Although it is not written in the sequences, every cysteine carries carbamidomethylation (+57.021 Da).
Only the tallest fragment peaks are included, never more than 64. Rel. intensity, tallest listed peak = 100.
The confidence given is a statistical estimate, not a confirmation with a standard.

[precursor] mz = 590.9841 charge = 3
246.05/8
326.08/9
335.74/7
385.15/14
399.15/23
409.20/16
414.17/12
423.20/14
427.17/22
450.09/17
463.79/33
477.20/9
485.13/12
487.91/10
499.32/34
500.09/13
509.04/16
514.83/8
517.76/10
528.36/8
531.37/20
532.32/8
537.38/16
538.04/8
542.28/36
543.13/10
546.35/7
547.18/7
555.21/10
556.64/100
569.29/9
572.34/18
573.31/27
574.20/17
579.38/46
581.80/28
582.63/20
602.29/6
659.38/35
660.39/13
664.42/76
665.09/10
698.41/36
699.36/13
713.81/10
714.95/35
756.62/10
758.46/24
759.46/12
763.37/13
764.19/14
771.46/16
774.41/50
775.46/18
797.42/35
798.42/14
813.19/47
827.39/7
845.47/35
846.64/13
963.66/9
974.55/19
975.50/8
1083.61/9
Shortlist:
1) AERDILVEADGAWVVK | very high
PTMs: none
Precursor mass error: -0.4 ppm
Matched intensity: 49%
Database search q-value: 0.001
Source protein: Serine/threonine-protein kinase 38-like (Stk38l, Q7TSE6)
Location: 137-152
Species: Mus musculus
Order taken from the database: A1-L6
Fragment ions:
m/z 556.64: b(10)^2
m/z 774.41: y(7)
m/z 813.19: b(15)^2
m/z 698.41: b(6)
m/z 797.42: b(7)
m/z 845.47: y(8)
m/z 659.38: y(6)
m/z 499.32: b(9)^2
m/z 463.79: b(8)^2
m/z 531.37: y(4)
m/z 974.55: y(9)
m/z 775.46: y(7) isotope
m/z 537.38: y(10)^2
m/z 798.42: b(7) isotope
m/z 423.20: y(8)^2
m/z 699.36: b(6) isotope
m/z 846.64: y(8) isotope
m/z 660.39: y(6) isotope
m/z 763.37: b(14)^2
m/z 487.91: y(9)^2
m/z 713.81: b(13)^2
m/z 246.05: y(2)
m/z 528.36: y(10)-H2O^2
m/z 975.50: y(9) isotope
m/z 532.32: y(4) isotope
m/z 827.39: y(8)-H2O
m/z 602.29: y(5)

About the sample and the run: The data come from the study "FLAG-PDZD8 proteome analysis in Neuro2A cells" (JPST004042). The sample material stems from Mus musculus. Experimental condition: strain: Neuro2A; material: cells; extract: anti-FLAG immunoprecipitate, SDS-PAGE separated. The digest was prepared with trypsin. MS/MS acquired on LTQ Orbitrap. Fragment tolerance: 0.5 m/z.